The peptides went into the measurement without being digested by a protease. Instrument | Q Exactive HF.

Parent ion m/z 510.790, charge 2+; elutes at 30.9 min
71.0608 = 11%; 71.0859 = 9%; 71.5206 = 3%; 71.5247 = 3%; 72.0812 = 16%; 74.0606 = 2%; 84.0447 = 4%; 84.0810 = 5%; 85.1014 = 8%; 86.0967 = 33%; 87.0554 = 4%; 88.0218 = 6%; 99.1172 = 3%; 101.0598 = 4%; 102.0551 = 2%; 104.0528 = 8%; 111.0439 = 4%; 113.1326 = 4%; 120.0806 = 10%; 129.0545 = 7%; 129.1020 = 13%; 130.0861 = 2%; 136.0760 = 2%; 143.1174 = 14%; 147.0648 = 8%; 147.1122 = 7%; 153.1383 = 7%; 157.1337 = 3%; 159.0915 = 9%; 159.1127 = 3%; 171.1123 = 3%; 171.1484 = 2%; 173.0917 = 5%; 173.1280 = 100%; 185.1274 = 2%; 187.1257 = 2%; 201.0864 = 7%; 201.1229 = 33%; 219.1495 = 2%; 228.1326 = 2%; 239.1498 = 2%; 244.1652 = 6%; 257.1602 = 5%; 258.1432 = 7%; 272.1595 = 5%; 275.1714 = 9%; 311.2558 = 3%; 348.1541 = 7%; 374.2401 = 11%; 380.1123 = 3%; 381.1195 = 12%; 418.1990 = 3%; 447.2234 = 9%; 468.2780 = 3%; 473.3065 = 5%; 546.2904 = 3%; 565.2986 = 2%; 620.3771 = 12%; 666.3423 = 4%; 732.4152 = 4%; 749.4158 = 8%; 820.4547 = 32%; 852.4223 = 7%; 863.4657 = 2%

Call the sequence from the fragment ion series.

Since the precursor at m/z 510.790 has charge 2+, its neutral mass is 1019.565 Da.

Start at 19.018 (water plus a proton) and follow the y series from the C-terminus:
y1 147.1122: +128.0944 = K
y2 275.1714: +128.0592 = Q
y3 374.2401: +99.0687 = V
y4 473.3065: +99.0664 = V
y5 620.3771: +147.0706 = F
y6 749.4158: +129.0387 = E
y7 820.4547: +71.0389 = A
From the last y ion to the whole peptide (MH+): 200.12 = possibly L/I + S, or T + V

Series: b; read from: N-terminus; start: a proton (1.007):
b2 201.1229: +200.1156 = possibly L/I + S, or T + V
b3 272.1595: +71.0366 = A

That gives <200.1156>AEFVVQK; these steps do not settle the rest.

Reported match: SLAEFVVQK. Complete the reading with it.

200.1156 = SL (calculated 200.116)
The whole peptide comes to 1019.565 Da, against 1019.565 measured.

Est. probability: 99%
Labelled peaks:
147.1122 y(1)
275.1714 y(2)
374.2401 y(3)
473.3065 y(4)
620.3771 y(5)
749.4158 y(6)
820.4547 y(7)
201.1229 b(2)
272.1595 b(3)
129.1020 y(1)-H2O
130.0861 y(1)-NH3
257.1602 y(2)-H2O
258.1432 y(2)-NH3
173.1280 a(2)
244.1652 a(3)
157.1337 internal-LA-CO
173.0917 internal-AE-CO
185.1274 internal-LA
201.0864 internal-AE
228.1326 internal-VQ
348.1541 internal-AEF
447.2234 internal-AEFV
72.0812 V immonium
84.0447 E-H2O immonium
84.0810 K-NH3 immonium
86.0967 L/I immonium
102.0551 E immonium
120.0806 F immonium